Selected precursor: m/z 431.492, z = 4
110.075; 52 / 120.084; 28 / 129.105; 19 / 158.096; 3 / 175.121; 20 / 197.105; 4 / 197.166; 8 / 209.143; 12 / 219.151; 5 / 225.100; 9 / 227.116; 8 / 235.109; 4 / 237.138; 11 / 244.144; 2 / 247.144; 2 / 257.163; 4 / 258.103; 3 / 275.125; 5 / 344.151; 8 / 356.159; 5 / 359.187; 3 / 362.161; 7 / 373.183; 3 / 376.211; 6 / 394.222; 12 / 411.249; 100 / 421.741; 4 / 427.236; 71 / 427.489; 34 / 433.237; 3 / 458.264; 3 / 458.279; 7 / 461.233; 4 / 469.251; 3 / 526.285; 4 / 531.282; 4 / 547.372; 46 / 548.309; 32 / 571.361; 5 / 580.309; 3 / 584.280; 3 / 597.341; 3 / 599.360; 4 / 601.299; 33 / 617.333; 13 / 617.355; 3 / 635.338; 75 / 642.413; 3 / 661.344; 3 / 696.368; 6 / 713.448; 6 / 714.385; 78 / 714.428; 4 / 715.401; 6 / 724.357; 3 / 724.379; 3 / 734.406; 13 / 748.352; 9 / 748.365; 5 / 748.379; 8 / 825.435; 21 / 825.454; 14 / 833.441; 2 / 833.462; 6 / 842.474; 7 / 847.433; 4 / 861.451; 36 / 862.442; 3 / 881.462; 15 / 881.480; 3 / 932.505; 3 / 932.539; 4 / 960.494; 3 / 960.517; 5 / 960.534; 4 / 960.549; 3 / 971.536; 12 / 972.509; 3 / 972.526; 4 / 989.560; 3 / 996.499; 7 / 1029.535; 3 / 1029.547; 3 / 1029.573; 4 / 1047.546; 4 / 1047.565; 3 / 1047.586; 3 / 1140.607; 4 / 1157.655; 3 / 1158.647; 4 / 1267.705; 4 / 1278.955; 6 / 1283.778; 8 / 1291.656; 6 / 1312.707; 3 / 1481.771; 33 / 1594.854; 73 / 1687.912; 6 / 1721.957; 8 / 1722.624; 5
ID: KLSRELDFVSHHVR (prob. 99%)
Modified residues: none
Bond coverage: 9 of 13
Protein match: Nucleobindin-1 (NUCB1, Q02818)
Residues: 84-97
Precursor neutral mass: 1721.939 Da
Order taken from the database: S3-L6, H12-V13
Peak assignments:
y1 175.121
y3 411.249
y4 548.309
y5 635.338
y6 734.406
y7 881.480
y8 996.499
y12 1481.771
y13 1594.854
b7 842.474
b7^2+ 421.741
b8 989.560
b11 1312.707
y1-17 158.096
y2-17 257.163
y3-17 394.222
y4-17 531.282
y5-18 617.333
y6-17^2+ 359.187
b5-17 597.341
b7-17 825.454
b8-18 971.536
b8-17 972.509
b10-18 1157.655
b10-17 1158.647
prec-17^4+ 427.236
int. SH-28 197.105
int. HV-28 209.143
int. FV-28 219.151
int. SH 225.100
int. HV 237.138
int. SR 244.144
int. FV 247.144
int. HH 275.125
int. SHH-18 344.151
int. SHH 362.161
int. SRE 373.183
int. VSHH 461.233
immonium F 120.084
prec-17^4+ iso1 427.489
b8-18 iso1 972.526

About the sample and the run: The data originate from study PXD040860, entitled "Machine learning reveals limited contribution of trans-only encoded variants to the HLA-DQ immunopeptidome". The sample was obtained from Homo sapiens. Sample details: run type: fraction series; strain: IHW09100; material: HLA-homozygous B lymphoblastoid cells; medium: RPMI with 15% fetal bovine serum and sodium pyruvate; extract: HLA-DQ-bound peptides (SPVL3 antibody affinity eluate); fraction: RP-HPLC fraction 20. Enzyme: none (no digestion step). Note that the instrument was TripleTOF 5600.